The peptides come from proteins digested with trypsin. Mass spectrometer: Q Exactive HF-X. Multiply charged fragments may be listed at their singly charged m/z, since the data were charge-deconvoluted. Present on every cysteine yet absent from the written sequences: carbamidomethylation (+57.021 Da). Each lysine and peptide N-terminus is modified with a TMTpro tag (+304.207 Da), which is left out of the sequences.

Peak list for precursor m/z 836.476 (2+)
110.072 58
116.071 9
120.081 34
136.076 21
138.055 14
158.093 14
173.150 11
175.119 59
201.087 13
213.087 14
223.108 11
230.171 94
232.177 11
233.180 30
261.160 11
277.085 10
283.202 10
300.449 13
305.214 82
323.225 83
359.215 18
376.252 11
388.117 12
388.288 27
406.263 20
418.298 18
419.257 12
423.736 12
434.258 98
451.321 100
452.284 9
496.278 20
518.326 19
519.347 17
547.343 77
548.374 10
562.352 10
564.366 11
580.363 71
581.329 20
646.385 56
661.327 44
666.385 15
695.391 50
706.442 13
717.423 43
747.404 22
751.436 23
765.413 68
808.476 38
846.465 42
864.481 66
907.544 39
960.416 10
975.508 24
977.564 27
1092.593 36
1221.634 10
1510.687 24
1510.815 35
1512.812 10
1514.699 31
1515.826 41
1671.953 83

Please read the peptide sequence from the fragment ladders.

The precursor ion (m/z 836.476, charge 2+) has a neutral mass of 1670.937 Da.

The y-ion series, read from the C-terminus, with a start of 19.018 (water plus a proton):
y1 451.321: +432.303 = K(+304.21)
y2 580.363: +129.042 = E
y3 695.391: +115.028 = D
y4 808.476: +113.085 = L/I
y5 907.544: +99.068 = V
Spacing between the final y ion and MH+: 764.40 = residues not identified by this step

Here is the b series, read from the N-terminus and starting from a proton (1.007):
b1 434.258: +433.251 = E with the terminal +304.21
b2 547.343: +113.085 = L/I
b(n) 765.413: +218.070 = a mass that would fit A + M(+15.99), or M + S
b(n) 864.481: +99.068 = V
b(n) 977.564: +113.083 = L/I
b(n) 1092.593: +115.029 = D
b(n) 1221.634: +129.041 = E
Last b ion to MH+ minus water: 432.30 = K(+304.21)

From these steps alone: EL[218.070 Da]VLDEK. L = Leu or Ile.

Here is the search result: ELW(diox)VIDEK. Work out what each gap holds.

218.070 Da is W(diox), whose residues add up to 218.069.
Peptide mass: 1670.938 Da (calculated).

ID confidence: 0.90
Peak annotations: intact tag at 305.214; a1 at 406.263; b1 at 434.258; y1 at 451.321; a2 at 519.347; b2 at 547.343; y2-H2O at 562.352; y2 at 580.363; y3 at 695.391; b3-H2O at 747.404; b3 at 765.413; y4 at 808.476; b4-H2O at 846.465; b4 at 864.481; y5 at 907.544; b5 at 977.564; b6 at 1092.593; b7 at 1221.634; parent at 1671.953